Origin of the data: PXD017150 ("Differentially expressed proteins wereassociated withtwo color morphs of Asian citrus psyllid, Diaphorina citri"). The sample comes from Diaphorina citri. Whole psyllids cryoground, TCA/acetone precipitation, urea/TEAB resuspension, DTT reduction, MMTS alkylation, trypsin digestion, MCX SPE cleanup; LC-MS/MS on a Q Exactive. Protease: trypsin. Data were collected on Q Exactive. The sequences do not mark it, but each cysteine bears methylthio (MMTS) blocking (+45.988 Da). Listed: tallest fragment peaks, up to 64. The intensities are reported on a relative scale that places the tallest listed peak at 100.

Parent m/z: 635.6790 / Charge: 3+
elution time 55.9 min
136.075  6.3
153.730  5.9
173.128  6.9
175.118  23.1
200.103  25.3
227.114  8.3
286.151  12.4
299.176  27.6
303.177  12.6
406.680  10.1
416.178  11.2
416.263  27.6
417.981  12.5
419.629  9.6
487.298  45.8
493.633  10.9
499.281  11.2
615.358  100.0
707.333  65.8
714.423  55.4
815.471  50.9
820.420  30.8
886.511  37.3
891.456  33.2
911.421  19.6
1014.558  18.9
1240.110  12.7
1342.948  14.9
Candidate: KYSAQEIAQATVQALQR
Match confidence: 99%
Mods: none | Molecular formula: C82H137N25O27 | Calculated mass: 1904.0116 Da | Error: +1.9 ppm | Intensity explained: 79% | Source protein: Fructose-bisphosphate aldolase (LOC103518844, A0A1S3DJC1) | Taxon: Diaphorina citri | Neutral mass: 1904.015 Da | Stretches of unproven order: K1-E6
Fragment annotation: 615.36: y(5), 707.33: b(6), 714.42: y(6), 815.47: y(7), 487.30: y(4), 886.51: y(8), 891.46: b(8), 820.42: b(7), 416.26: y(3), 200.10: internal AQ, 175.12: y(1), 1014.56: y(9), 303.18: y(2), 286.15: y(2)-NH3, 416.18: internal SAQE, 136.08: imm. Y